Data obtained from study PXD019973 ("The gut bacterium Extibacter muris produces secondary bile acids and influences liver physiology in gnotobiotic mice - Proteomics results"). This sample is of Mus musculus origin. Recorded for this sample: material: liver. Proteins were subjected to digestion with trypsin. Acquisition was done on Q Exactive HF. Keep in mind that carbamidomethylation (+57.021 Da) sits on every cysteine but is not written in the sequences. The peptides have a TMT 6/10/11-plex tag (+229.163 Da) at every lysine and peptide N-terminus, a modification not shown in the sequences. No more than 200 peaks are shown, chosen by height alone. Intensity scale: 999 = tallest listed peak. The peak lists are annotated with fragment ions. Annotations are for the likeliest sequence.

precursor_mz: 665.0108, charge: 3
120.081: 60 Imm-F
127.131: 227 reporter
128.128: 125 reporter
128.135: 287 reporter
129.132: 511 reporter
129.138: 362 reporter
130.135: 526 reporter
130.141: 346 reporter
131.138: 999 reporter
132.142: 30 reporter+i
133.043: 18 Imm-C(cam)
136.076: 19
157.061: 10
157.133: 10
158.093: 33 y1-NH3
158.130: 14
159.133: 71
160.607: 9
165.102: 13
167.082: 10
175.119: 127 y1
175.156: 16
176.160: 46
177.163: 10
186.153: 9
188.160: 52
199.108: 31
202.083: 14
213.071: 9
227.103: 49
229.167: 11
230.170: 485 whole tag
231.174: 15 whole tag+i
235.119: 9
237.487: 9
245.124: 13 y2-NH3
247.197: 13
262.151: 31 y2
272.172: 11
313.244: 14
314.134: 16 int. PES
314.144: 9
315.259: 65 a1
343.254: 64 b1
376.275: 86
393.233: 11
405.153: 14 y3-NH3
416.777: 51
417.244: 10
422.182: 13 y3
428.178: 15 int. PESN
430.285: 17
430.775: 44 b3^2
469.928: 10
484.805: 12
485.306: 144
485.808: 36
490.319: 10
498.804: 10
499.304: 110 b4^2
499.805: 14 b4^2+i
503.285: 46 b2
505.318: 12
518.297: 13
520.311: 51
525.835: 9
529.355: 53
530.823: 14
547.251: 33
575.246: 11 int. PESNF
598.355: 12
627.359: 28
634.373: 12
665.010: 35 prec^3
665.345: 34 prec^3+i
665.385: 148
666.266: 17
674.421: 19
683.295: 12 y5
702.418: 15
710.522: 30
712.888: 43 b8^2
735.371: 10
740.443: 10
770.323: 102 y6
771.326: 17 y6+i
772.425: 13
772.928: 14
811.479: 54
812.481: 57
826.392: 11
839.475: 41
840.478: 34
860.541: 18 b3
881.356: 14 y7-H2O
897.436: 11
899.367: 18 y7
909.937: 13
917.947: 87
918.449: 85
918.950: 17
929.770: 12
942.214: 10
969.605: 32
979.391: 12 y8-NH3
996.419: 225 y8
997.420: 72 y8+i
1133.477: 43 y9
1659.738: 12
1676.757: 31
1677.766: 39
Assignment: ICKHPESNFCSR
Conf.: confident
Precursor error: +1.5 ppm
Bond coverage: 11 of 11
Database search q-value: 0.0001
Order taken from the database: none